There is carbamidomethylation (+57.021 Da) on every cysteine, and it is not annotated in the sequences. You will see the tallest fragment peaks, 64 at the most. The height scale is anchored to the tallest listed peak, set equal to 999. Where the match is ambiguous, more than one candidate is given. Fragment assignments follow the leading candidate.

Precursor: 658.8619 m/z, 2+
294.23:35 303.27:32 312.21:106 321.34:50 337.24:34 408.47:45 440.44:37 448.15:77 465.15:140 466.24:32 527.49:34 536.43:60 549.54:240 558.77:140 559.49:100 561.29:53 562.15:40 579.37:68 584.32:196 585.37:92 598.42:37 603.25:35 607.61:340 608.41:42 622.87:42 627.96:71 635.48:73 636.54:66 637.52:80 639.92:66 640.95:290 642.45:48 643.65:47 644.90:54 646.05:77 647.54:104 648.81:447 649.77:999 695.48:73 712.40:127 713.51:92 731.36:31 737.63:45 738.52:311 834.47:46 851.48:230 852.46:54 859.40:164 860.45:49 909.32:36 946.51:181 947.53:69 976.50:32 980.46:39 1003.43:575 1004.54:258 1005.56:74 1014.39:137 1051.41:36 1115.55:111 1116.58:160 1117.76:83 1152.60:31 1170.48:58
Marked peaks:
  337.24 y_3 +ALK(+6)
  465.15 y_5 +GA
  536.43 y_6 +A
  637.52 y_7 +T
  738.52 y_8 +T
  851.48 y_9 +I
  1014.39 y_10 +Y
  1115.55 y_11 +T
  558.77 y_11^2
  579.37 b_5
  909.32 b_9
  980.46 b_10 +A
  1051.41 b_11 +A
  549.54 y_11-18^2
  561.29 b_5-18
  649.77 precursor-18^2
Interpretation: SNTYITTAGAALK(+6)
Assignment confidence: confident
Other candidates: none
PTMs: a heavy SILAC label on K13 | Elemental formula: C51[13C]6H95N15O20 | Calculated monoisotopic mass: 1315.7079 Da | Mass error: +1.0 ppm | Cleavages seen: 10 of 12 | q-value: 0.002 | Protein match: Cysteine--tRNA ligase (YNL247W, P53852) | Position in protein: 546-558 | Taxon: Saccharomyces cerevisiae

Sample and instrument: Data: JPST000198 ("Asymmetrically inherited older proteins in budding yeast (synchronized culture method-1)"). The sample is from Saccharomyces cerevisiae. Sample details: material: daughter cells; treatment: alpha-factor synchronization; time: one cell cycle after G1 release; fraction: fraction 21. Protease used: trypsin. MS instrument: LTQ Orbitrap. MS2 resolution: low (0.5 m/z tolerance).